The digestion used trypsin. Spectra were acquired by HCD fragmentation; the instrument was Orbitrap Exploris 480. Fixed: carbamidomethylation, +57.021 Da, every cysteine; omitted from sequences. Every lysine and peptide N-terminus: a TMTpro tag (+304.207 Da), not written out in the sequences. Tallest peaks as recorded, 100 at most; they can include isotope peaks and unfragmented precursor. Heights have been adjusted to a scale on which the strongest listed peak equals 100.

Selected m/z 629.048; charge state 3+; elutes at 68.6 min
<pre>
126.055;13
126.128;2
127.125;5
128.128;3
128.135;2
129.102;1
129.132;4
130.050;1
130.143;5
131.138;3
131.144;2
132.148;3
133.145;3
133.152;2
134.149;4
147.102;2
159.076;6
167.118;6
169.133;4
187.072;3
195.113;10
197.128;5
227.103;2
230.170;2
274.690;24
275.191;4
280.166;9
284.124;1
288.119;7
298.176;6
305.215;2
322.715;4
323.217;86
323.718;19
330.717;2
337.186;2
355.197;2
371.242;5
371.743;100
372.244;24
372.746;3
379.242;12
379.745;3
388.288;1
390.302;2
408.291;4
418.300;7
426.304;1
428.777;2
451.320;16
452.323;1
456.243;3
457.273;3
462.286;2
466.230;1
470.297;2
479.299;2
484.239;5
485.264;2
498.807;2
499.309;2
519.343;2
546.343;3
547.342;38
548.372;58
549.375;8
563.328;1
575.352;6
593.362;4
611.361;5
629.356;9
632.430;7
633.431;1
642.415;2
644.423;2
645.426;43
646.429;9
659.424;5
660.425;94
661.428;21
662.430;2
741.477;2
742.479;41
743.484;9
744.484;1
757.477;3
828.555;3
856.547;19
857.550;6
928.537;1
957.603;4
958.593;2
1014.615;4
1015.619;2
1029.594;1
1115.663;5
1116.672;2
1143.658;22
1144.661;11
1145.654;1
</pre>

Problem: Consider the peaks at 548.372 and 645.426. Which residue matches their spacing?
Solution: Observed difference: 97.054. Matching residue: proline (P). Residue mass: 97.053.

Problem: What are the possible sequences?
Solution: LEIPISGEPPPK
Conf.: 0.99
Next best: -

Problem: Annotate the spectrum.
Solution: y4(2+) (371.74), b3 (660.43), y3(2+) (323.22), y2 (548.37), y3 (645.43), y4 (742.48), b2 (547.34), y2(2+) (274.69), y4(2+) M+1 (372.24), b8 (1143.66), b3 M+1 (661.43), y3(2+) M+1 (323.72), y1 (451.32), b8 M+1 (1144.66), int PP (195.11), y3 M+1 (646.43), int PIS-18 (280.17), y4 M+1 (743.48), y2 M+1 (549.38), b1 (418.30), a3 (632.43), int GE-28 (159.08), int PIS (298.18), int PP-28 (167.12), reporter (130.14), a8 (1115.66), int PISGE (484.24), reporter (127.13), reporter (134.15), reporter (129.13), b6 (957.60), b7 (1014.62), y2(2+) M+1 (275.19), reporter (131.14), reporter (132.15), y4(2+) M+2 (372.75), int GE (187.07), reporter (133.15), b4 (757.48), reporter (128.13), reporter (128.14), intact tag (305.22), a2 (519.34), reporter (126.13), int PISG (355.20), int EP (227.10), b3-18 (642.42), b3 M+2 (662.43), a8 M+1 (1116.67), reporter (131.14), reporter (133.15), b6 M+1 (958.59), a1 (390.30), b7 M+1 (1015.62), y4 M+2 (744.48), y1 M+1 (452.32), y6 (928.54), b8 M+2 (1145.65), a3 M+1 (633.43), int GEP (284.12)

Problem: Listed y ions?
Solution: y1, y2, y3, y4 and y6.

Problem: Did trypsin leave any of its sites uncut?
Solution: None.

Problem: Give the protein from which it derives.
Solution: Myosin-binding protein C, slow-type (MYBPC1, Q00872), residues 545 to 556.